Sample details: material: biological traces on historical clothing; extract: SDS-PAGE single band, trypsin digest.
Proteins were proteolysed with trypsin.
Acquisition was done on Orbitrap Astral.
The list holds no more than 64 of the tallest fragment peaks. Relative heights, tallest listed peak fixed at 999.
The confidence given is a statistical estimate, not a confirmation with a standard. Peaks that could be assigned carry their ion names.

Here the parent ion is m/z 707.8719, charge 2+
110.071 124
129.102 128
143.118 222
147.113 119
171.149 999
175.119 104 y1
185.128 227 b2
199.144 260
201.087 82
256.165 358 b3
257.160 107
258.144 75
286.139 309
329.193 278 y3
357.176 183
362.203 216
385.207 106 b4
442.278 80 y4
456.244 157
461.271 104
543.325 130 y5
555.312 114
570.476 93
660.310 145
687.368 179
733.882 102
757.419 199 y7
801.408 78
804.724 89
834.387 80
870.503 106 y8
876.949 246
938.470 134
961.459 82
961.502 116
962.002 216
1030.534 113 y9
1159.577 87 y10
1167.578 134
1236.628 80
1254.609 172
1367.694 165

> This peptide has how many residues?
13 residues.

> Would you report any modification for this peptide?
Yes, this peptide carries carbamidomethylation on C5.

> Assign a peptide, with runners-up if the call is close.
LAAEC(cam)IDVTLPGR
Conf.: near certain
Could also be: none found
Another precursor seems to contribute: VVGIDAVVLSTQHNPEVSQK, 3+, precursor 707.38. Ions: y1 147.11, b2 199.14, y3 362.20, y4 461.27, b6 555.31, y6 687.37, y7 801.41, y8 938.47, y10 1167.58, y11 1254.61, y12 1367.69